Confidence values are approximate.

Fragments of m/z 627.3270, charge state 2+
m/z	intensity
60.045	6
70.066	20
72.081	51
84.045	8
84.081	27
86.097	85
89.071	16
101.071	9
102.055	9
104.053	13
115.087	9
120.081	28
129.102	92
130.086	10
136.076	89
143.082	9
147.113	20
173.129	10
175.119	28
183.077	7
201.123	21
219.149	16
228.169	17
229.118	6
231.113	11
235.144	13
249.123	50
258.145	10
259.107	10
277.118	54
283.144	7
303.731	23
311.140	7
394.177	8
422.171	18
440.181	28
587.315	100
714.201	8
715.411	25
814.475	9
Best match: EFYVKPSVER, probability 0.90
Share of listed intensity explained: 63%
From protein: Small ribosomal subunit protein bS21 (rpsU, A0A3F3H7C2)
Protein positions: 36-45
Fragment annotation: S immonium at 60.045 | P immonium at 70.066 | V immonium at 72.081 | E-18 immonium at 84.045 | K-17 immonium at 84.081 | a1 at 102.055 | F immonium at 120.081 | Y immonium at 136.076 | y1 at 175.119 | int(VE-28) at 201.123 | int(VK) at 228.169 | int(VE) at 229.118 | a2 at 249.123 | b2-18 at 259.107 | b2 at 277.118 | int(FY-28) at 283.144 | int(FY) at 311.140 | b3-18 at 422.171 | b3 at 440.181 | y5 at 587.315 | y6 at 715.411 | y7 at 814.475

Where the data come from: The sample derives from Fructobacillus tropaeoli. Conditions of this sample: strain: CRL 2034; material: cell-free extract; medium: MRSf; time: 24 h growth; extract: size-exclusion chromatography selenium peak fraction, trypsin digest. Protein cleavage by trypsin. MS instrument: Q Exactive HF | fragmentation: HCD.